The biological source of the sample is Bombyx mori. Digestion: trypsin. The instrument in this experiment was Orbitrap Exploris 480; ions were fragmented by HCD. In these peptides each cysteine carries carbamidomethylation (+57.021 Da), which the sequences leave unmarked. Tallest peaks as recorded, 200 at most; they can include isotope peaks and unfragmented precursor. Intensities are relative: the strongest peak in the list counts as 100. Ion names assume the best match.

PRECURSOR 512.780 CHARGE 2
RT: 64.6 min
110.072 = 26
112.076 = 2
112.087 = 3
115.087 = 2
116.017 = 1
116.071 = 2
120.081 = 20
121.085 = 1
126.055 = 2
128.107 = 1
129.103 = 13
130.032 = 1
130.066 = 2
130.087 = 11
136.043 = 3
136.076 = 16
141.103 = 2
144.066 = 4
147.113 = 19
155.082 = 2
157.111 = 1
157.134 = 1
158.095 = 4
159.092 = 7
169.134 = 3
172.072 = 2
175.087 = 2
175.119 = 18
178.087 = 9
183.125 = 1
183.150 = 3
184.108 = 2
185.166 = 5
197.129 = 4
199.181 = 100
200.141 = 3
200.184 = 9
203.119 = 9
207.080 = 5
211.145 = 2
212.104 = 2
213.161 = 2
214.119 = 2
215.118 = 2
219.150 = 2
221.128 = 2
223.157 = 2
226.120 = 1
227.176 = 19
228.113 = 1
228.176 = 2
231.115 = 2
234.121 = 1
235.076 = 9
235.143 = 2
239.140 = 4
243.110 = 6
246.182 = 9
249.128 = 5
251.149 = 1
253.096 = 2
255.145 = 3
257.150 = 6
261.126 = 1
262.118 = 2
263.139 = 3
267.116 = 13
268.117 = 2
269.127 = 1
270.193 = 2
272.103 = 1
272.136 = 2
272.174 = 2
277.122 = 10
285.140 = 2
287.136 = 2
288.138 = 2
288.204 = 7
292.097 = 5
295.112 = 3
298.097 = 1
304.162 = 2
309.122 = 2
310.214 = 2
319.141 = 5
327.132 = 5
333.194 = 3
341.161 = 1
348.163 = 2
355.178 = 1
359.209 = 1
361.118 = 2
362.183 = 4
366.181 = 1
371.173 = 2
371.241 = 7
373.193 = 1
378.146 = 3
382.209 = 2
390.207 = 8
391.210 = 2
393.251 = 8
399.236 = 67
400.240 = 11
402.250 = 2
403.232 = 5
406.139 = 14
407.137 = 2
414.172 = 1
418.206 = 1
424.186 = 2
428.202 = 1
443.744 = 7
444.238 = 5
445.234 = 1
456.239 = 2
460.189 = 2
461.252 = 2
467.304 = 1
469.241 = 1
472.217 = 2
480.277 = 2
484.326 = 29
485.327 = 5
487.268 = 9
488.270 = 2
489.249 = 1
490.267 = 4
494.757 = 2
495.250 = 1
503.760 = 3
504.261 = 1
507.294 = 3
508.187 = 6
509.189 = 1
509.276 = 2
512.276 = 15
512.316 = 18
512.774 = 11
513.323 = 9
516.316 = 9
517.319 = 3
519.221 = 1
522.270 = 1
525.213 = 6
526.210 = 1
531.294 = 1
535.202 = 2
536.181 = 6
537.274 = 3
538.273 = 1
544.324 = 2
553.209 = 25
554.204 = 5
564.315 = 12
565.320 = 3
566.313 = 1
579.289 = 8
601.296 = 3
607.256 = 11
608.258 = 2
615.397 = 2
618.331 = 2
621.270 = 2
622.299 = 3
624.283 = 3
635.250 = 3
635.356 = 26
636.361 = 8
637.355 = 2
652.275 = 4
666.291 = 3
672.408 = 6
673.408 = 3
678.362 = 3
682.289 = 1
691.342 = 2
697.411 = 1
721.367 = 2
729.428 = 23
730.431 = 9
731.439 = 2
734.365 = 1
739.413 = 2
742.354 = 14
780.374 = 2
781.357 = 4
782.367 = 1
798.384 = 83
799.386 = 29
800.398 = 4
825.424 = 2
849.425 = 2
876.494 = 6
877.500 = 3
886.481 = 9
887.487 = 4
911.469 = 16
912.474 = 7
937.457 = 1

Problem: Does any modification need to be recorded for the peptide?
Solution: Yes. What should be reported: dioxidation on M3.

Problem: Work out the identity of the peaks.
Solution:
147.113,y1
246.182,y2
393.251,y3
507.294,y4
564.315,y5
635.356,y6
798.384,y7
911.469,y8
456.239,y8^2
227.176,b2
390.207,b3
129.103,y1-H2O
130.087,y1-NH3
490.267,y4-NH3
618.331,y6-NH3
781.357,y7-NH3
199.181,a2
243.110,AGN internal
292.097,M(+31.99)AG internal
319.141,GNF internal
406.139,M(+31.99)AGN internal
120.081,imm(F)
121.085,imm(F) iso1
200.184,a2 iso1
391.210,b3 iso1
565.320,y5 iso1
636.361,y6 iso1
782.367,y7-NH3 iso1
799.386,y7 iso1
912.474,y8 iso1

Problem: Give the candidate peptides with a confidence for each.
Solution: LIM(+31.99)AGNFVK
Confidence: 0.90
Competing matches: n/a

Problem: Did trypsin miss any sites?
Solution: None.

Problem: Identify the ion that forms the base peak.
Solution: Identity of m/z 199.181: a2 - the first 2 residues (LI), charge 1+, minus CO.

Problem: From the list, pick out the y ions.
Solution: y1, y2, y3, y4, y5, y6, y7 and y8.

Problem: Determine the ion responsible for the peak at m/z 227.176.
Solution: The signal at m/z 227.176 is annotated b2: the first 2 residues (LI), charge 1+.